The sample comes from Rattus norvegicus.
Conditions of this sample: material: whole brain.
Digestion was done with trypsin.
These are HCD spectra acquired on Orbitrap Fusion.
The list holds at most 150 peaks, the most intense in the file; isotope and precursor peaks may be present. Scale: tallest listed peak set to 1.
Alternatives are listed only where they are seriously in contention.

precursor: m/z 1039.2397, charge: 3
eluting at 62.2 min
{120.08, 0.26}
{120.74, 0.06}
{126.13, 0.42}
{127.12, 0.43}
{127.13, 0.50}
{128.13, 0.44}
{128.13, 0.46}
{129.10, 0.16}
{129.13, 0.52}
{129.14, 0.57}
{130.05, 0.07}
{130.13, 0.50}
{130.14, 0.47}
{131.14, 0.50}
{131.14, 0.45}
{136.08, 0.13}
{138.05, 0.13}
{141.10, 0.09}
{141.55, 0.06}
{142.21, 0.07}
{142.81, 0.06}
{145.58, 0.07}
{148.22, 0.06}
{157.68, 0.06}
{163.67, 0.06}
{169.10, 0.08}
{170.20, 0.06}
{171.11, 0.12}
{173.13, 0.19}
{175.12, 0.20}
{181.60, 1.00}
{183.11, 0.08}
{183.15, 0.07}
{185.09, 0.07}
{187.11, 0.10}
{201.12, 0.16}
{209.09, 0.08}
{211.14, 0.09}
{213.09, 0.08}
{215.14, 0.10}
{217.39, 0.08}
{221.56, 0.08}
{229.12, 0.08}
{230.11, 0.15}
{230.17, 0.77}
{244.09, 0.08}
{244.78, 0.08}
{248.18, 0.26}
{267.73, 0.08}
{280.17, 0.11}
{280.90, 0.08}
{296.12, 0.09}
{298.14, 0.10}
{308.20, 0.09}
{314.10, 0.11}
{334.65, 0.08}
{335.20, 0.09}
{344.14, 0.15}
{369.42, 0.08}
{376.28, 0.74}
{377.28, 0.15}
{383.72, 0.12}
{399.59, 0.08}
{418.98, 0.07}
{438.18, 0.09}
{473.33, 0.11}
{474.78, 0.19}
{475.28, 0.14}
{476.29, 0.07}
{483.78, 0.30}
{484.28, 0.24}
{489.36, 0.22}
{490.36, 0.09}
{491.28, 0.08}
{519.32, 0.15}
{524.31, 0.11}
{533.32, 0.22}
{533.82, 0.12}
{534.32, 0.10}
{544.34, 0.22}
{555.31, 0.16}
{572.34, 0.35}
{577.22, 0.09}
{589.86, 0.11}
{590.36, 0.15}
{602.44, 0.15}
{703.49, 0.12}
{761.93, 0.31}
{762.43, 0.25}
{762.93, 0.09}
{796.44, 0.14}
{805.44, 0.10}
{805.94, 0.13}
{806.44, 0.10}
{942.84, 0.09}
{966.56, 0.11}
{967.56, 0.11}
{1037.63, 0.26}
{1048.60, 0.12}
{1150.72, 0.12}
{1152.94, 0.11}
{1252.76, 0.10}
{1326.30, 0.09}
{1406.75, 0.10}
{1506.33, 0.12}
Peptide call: [TMT6plex]-RGEPPLSVLTQDSMTVEDVETLIK[TMT6plex], probability 0.99
Modifications: a TMT 6/10/11-plex tag on the N-terminus and a TMT 6/10/11-plex tag on K24; Bond coverage: 12 of 23; Taxon: Rattus norvegicus; Order taken from the database: R1-E3, L6-S7, T10-D12, M14-E20
Labelled peaks: [(126.13, "reporter ion"), (127.12, "reporter ion"), (127.13, "reporter ion"), (128.13, "reporter ion"), (128.13, "reporter ion"), (129.13, "reporter ion"), (129.14, "reporter ion"), (130.13, "reporter ion"), (130.14, "reporter ion"), (131.14, "reporter ion"), (131.14, "reporter ion"), (230.17, "whole tag"), (308.20, "int. PPL"), (335.20, "b4²⁺"), (344.14, "int. VED"), (376.28, "y1"), (377.28, "y1 iso1"), (383.72, "b5²⁺"), (474.78, "b7-H2O²⁺"), (475.28, "b7-H2O²⁺ iso1"), (483.78, "b7²⁺"), (484.28, "b7²⁺ iso1"), (489.36, "y2"), (490.36, "y2 iso1"), (524.31, "b8-H2O²⁺"), (533.32, "b8²⁺"), (533.82, "b8²⁺ iso1"), (534.32, "b8²⁺ iso2"), (544.34, "a3"), (555.31, "b3-NH3"), (572.34, "b3"), (589.86, "b9²⁺"), (590.36, "b9²⁺ iso1"), (602.44, "y3"), (703.49, "y4"), (761.93, "b12²⁺"), (762.43, "b12²⁺ iso1"), (762.93, "b12²⁺ iso2"), (796.44, "b13-H2O²⁺"), (805.44, "b13²⁺"), (805.94, "b13²⁺ iso1"), (806.44, "b13²⁺ iso2"), (966.56, "b7"), (967.56, "b7 iso1"), (1048.60, "b8-NH3")]